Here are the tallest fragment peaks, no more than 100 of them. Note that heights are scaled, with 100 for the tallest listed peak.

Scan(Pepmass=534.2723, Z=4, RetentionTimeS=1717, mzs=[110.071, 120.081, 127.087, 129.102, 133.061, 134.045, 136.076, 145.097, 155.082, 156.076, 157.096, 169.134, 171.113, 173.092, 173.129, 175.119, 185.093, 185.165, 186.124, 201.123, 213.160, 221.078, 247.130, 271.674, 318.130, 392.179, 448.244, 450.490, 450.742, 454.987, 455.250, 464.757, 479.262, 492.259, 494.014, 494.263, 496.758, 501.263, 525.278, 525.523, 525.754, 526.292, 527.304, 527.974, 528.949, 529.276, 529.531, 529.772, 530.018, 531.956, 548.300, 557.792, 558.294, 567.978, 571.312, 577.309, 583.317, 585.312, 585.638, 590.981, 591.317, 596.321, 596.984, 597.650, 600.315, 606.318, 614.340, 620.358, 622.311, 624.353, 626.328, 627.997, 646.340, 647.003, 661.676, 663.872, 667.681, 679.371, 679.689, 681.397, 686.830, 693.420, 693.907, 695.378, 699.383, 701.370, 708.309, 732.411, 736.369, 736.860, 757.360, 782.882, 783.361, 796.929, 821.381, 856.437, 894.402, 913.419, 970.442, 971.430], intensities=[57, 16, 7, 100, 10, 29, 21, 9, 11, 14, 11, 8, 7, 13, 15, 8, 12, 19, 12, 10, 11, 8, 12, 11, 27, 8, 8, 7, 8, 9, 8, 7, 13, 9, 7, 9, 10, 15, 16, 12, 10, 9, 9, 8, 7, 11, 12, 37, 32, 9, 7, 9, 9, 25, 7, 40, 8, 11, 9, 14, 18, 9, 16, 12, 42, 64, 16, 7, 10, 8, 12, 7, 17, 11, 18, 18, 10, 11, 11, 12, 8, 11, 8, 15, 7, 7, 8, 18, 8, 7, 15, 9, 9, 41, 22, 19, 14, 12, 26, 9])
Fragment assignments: y1 = 134.05, y2 = 221.08, y3 = 318.13, y14 2+ = 782.88, b6 = 699.38, b11 2+ = 620.36, b12 2+ = 663.87, b13 2+ = 732.41, b14 2+ = 796.93, b15 3+ = 577.31, b16 3+ = 606.32, b18 3+ = 667.68, b15-H2O 2+ = 856.44, precursor-H2O 4+ = 529.77, precursor-NH3 4+ = 530.02, imm. H = 110.07
Best candidate: RDKAVESLRAISHEHSPSD
Confidence: almost certain, 99%
Modified residues: none
Molecular formula: C88H144N30O32
Theoretical neutral mass: 2133.0563 Da
Error: +1.8 ppm
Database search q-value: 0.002
Source protein: Serine/threonine-protein phosphatase 2A 65 kDa regulatory subunit A alpha isoform (PPP2R1A, P30153)
Taxon: Homo sapiens
Precursor neutral mass: 2133.060 Da
Stretches of unproven order: R1-V5, S7-I11

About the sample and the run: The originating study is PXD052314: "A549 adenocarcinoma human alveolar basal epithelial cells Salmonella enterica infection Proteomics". The study covers Escherichia coli and Homo sapiens. Sample conditions: strain: A549; material: cells. The peptides were analyzed without enzymatic digestion. These are HCD spectra acquired on Orbitrap Exploris 480.